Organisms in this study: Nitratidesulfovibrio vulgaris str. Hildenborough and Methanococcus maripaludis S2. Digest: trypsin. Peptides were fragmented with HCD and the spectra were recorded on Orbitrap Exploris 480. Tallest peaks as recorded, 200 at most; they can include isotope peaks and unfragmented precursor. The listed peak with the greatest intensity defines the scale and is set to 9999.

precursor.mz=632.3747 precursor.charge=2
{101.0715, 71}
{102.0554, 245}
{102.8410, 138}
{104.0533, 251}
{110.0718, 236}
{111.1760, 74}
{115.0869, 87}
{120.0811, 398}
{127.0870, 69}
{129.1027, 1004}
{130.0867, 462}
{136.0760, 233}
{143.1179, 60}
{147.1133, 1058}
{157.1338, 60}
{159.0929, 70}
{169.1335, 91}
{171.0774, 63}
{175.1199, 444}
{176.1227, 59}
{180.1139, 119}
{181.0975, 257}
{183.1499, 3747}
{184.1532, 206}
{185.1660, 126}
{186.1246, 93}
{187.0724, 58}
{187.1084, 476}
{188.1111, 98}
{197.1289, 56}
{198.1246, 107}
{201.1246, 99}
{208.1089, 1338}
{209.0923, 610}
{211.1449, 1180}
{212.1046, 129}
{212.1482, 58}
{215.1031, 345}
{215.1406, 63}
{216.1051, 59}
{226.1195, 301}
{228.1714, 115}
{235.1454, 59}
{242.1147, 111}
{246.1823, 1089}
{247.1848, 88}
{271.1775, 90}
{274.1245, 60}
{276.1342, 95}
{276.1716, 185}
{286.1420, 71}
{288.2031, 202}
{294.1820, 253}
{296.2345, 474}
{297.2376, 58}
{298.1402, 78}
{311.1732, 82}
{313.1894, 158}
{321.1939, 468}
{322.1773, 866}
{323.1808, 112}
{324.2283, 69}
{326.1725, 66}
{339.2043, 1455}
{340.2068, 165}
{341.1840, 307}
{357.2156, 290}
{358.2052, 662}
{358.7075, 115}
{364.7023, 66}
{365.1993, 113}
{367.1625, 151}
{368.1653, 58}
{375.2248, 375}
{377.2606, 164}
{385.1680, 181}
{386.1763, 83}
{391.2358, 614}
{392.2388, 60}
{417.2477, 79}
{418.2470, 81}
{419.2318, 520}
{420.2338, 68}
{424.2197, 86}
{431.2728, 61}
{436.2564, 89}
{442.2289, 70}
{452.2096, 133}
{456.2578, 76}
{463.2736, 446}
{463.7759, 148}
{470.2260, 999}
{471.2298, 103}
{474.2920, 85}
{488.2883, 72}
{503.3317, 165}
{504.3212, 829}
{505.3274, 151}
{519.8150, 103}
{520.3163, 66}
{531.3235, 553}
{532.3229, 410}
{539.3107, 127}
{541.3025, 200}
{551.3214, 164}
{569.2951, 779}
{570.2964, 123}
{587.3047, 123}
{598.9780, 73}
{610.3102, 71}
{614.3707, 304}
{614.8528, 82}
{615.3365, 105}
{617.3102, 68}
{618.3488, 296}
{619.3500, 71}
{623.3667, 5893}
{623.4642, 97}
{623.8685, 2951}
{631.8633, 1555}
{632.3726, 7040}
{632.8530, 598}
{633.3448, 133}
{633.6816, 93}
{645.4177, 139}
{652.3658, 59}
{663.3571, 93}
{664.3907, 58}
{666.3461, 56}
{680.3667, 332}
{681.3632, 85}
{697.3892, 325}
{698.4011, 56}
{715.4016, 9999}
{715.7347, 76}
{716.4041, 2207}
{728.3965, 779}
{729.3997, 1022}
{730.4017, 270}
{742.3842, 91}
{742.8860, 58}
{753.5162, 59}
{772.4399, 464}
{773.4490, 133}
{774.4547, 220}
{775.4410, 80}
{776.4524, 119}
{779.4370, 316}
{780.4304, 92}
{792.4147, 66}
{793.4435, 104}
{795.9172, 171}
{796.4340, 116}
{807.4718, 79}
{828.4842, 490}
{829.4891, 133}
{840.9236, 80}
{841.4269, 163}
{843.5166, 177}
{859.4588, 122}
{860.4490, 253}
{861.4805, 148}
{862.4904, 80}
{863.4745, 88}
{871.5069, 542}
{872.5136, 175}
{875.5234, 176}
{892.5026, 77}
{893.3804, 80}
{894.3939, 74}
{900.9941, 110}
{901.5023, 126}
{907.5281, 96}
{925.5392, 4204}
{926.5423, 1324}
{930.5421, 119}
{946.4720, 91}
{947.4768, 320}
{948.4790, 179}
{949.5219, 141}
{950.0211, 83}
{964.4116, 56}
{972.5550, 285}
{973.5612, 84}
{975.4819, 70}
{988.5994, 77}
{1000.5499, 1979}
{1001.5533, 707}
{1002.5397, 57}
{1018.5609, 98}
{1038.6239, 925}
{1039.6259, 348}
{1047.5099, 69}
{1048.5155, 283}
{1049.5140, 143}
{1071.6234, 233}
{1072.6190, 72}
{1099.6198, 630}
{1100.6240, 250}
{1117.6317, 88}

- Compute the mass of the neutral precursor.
  1262.735 Da, obtained as 2 × (m/z − 1.00728).

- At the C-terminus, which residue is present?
  Lysine, i.e. K.

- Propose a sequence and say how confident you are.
  QPIPIPSGVEVK
Match confidence: confident, 99%

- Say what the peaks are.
  101.0715,a1
102.0554,immonium E
129.1027,y1-18
130.0867,y1-17
147.1133,y1
183.1499,int. PI-28
184.1532,int. PI-28 iso1
198.1246,a2
208.1089,b2-18
209.0923,b2-17
211.1449,int. PI
212.1482,int. PI iso1
226.1195,b2
228.1714,y2-18
242.1147,int. PSG
246.1823,y2
247.1848,y2 iso1
286.1420,int. GVE
321.1939,b3-18
322.1773,b3-17
323.1808,b3-17 iso1
324.2283,int. IPI
339.2043,b3
340.2068,b3 iso1
341.1840,int. PSGV
357.2156,y3-18
358.2052,y7^2
358.7075,y7^2 iso1
375.2248,y3
418.2470,b4-18
419.2318,b4-17
420.2338,b4-17 iso1
436.2564,b4
463.2736,y9^2
463.7759,y9^2 iso1
470.2260,int. PSGVE
471.2298,int. PSGVE iso1
474.2920,y4
519.8150,y10^2
520.3163,y10^2 iso1
551.3214,int. PIPSGV
569.2951,int. PSGVEV
570.2964,int. PSGVEV iso1
618.3488,y6
619.3500,y6 iso1
623.3667,p-18^2
623.8685,p-18^2 iso1
632.3726,p^2
697.3892,y7-18
715.4016,y7
716.4041,y7 iso1
772.4399,b8-18
773.4490,b8-18 iso1
828.4842,y8
829.4891,y8 iso1
871.5069,b9-18
872.5136,b9-18 iso1
907.5281,y9-18
925.5392,y9
926.5423,y9 iso1
1000.5499,b10-18
1001.5533,b10-18 iso1
1018.5609,b10
1038.6239,y10
1039.6259,y10 iso1
1099.6198,b11-18
1100.6240,b11-18 iso1
1117.6317,b11

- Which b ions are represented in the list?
  b2, b3, b4, b10 and b11.

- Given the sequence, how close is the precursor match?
  The calculated m/z equals 632.3690; accordingly, the error equals +9.0 ppm.

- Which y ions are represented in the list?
  y1, y2, y3, y4, y6, y7, y8, y9 and y10.